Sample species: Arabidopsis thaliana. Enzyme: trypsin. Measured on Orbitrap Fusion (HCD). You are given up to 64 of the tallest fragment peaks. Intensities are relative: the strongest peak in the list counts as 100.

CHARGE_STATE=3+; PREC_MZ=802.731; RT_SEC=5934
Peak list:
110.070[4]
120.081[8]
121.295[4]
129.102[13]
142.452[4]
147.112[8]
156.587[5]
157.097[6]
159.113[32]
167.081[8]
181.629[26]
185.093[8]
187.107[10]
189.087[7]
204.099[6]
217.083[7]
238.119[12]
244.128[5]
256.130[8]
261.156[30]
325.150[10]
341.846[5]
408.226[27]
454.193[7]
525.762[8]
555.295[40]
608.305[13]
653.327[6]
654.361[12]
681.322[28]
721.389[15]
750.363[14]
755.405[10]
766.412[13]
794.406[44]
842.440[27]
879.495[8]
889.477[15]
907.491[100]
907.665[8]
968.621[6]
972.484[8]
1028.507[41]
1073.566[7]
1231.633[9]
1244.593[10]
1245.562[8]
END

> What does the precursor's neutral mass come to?
From (m/z − 1.00728) × 3 we get 2405.171 Da.

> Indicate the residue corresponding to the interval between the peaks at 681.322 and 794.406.
Gap 113.084: leucine or isoleucine (L/I), residue mass 113.084.

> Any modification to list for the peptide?
No, nothing to report.

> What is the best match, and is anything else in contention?
SVLDEHLIPSASEGESTVFFNK
Confidence: almost certain, 99%

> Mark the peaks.
147.112  y1
261.156  y2
408.226  y3
555.295  y4
654.361  y5
755.405  y6
842.440  y7
1028.507  y9
1244.593  y11
750.363  y14++
187.107  b2
681.322  b6
794.406  b7
907.491  b8
129.102  y1-H2O
244.128  y2-NH3
889.477  b8-H2O
1073.566  b10-H2O
1231.633  b12-H2O
159.113  a2
653.327  a6
766.412  a7
879.495  a8
157.097  int(PS-CO)
167.081  int(PS-H2O)
185.093  int(PS)
189.087  int(ST)
217.083  int(SE)
238.119  int(PSA-H2O)
256.130  int(PSA)
110.070  imm. H
120.081  imm. F

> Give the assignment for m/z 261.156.
At m/z 261.156: y2, corresponding to the last 2 residues (NK), charge 1+.

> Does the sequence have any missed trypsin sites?
No missed sites.

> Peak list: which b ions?
b2, b6, b7 and b8.

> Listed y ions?
y1, y2, y3, y4, y5, y6, y7, y9, y11 and y14.